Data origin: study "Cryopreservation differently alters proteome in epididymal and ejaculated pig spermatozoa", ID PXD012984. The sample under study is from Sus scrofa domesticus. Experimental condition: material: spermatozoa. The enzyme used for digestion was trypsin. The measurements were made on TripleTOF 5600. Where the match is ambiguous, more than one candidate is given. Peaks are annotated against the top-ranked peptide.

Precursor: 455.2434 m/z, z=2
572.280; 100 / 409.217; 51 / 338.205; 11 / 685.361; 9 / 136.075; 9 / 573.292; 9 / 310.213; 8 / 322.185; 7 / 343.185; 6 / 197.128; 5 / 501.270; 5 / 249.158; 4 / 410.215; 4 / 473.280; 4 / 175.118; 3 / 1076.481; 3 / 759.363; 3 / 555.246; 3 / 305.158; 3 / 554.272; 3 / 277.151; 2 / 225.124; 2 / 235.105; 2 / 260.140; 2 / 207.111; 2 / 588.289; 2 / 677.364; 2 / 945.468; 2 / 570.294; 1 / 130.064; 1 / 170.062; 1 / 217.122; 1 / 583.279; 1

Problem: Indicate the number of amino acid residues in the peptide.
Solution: Residues: 7.

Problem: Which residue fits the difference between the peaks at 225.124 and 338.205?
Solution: The match is leucine or isoleucine (L/I): gap 113.081, residue mass 113.084.

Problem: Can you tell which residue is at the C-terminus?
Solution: Arginine, R.

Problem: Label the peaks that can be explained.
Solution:
y1: 175.118
y2: 322.185
y3: 409.217
y4: 572.280
y5: 685.361
y5 2+: 343.185
b2: 225.124
b3: 338.205
b4: 501.270
y2-NH3: 305.158
y4-H2O: 554.272
y4-NH3: 555.246
b2-H2O: 207.111
b5-H2O: 570.294
a2: 197.128
a3: 310.213
SF internal: 235.105
IY-CO internal: 249.158
IY internal: 277.151
Imm-Y: 136.075

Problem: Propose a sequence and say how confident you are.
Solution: (-17.03)-QLIYSFR
Probability correct: 0.99

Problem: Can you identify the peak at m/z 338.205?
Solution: The peak at m/z 338.205 comes from b3, that is, the first 3 residues (QLI), charge 1+.

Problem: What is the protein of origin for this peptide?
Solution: Ig-like domain-containing protein (A0A8D1VZ24), residues 191 to 197 (shared; other genes: 28).

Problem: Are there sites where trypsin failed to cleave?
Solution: None were missed.